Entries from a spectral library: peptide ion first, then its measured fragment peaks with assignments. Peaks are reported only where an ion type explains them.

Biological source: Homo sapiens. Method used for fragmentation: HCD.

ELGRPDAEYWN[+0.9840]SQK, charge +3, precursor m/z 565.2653
101.071[8] [imm(Q)]
102.055[37] [a1]
129.102[46] [y1-H2O]
130.086[20] [y1-NH3]
136.076[100] [imm(Y)]
147.113[28] [y1]
159.092[46] [imm(W)]
213.087[14] [internal-PD]
215.139[29] [a2]
216.098[7] [internal-SQ]
225.123[8] [b2-H2O]
257.162[5] [y2-H2O]
258.144[11] [y2-NH3]
275.172[7] [y2]
284.124[5] [internal-PDA]
323.645[12] [y5-NH3 2+]
362.204[26] [y3]
426.208[7] [internal-GRPD]
438.245[32] [b4-H2O]
477.231[35] [y4]
650.326[44] [b6-H2O]
663.309[45] [y5]
721.362[27] [b7-H2O]
726.331[15] [y12 2+]
726.832[19] [y12 2+ iso1]
826.372[21] [y6]
850.403[46] [b8-H2O]
868.418[9] [b8]
1013.467[13] [b9-H2O]
1031.472[8] [b9]
Match probability: 99%